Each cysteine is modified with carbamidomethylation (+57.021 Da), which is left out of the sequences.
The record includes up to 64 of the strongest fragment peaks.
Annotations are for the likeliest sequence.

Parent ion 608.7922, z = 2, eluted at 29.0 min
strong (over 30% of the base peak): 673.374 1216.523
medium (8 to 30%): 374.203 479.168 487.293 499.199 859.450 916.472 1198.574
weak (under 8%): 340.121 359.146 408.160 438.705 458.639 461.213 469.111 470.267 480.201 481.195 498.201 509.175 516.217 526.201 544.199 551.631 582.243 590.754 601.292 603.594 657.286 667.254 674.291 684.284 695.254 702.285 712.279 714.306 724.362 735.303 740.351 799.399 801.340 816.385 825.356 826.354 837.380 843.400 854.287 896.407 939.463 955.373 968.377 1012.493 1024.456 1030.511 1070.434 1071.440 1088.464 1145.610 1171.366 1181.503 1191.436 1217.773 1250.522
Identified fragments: y4 at 487.293, y5 at 673.374, y6 at 859.450, y7 at 916.472, y8 at 1030.511, y4-NH3 at 470.267, b4-H2O at 340.121, b5-H2O at 526.201, b6-H2O at 712.279, b7-H2O at 825.356, b7-NH3 at 826.354, b8-H2O at 896.407, b9-H2O at 1024.456
Top candidate: EGNGWWLAQR
Confidence: secure, 99%
Modified residues: none | Mass error: -7.1 ppm | Cleavages seen: 5 of 9 | Species: Periconia digitata | Precursor neutral mass: 1215.570 Da

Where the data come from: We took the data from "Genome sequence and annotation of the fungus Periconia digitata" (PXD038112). The origin of the sample is Periconia digitata. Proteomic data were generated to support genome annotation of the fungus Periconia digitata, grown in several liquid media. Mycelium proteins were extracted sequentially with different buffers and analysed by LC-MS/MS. The digesting enzyme was trypsin. The experiment used timsTOF Pro as its mass spectrometer.